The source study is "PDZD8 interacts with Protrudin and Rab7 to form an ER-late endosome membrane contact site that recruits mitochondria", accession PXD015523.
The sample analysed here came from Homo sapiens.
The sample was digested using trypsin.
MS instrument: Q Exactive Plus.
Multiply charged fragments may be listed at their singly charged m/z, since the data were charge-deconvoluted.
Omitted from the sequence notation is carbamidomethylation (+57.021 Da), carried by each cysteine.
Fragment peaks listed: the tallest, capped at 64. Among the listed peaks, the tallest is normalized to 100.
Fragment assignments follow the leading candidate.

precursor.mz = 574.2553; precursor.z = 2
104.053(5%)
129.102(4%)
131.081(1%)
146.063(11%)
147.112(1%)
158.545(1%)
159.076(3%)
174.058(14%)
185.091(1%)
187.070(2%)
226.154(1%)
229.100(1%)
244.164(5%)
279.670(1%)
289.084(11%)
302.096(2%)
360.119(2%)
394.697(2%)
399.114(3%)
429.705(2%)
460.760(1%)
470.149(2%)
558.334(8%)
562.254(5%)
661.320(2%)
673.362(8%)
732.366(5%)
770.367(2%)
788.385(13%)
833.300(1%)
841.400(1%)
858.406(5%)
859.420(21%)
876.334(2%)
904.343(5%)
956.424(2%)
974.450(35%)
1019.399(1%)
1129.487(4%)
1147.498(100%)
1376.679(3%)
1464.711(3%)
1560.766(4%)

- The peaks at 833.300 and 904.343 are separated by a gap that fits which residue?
  The observed gap, 71.043, agrees with the residue mass of alanine (A), 71.037.

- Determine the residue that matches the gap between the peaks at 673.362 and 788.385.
  The step is 115.023; aspartate (D) has residue mass 115.027 and matches it.

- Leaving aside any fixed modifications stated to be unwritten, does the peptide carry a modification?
  Yes. The peptide carries the following: acetylation on the N-terminus.

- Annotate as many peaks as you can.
  147.11 (y_1); 244.16 (y_2); 558.33 (y_5); 279.67 (y_5(2+)); 673.36 (y_6); 788.39 (y_7); 394.70 (y_7(2+)); 859.42 (y_8); 974.45 (y_9); 174.06 (b_1); 289.08 (b_2); 360.12 (b_3); 833.30 (b_7); 904.34 (b_8); 129.10 (y_1-18); 226.15 (y_2-18); 146.06 (a_1); 1147.50 (p); 159.08 (internal-DA-28); 187.07 (internal-DA); 302.10 (internal-DAD); 104.05 (Imm-M)

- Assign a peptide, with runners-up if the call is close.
  (ac)-MDADDSRAPK
Est. probability: 99%

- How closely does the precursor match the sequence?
  The error is -1.3 ppm, given a calculated m/z of 574.2560.

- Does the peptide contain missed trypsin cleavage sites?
  1 found, after R7.

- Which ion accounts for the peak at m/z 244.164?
  Ion y_2 is the peak at m/z 244.164: the last 2 residues (PK), charge 1+.

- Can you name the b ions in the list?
  b1, b2, b3, b7 and b8.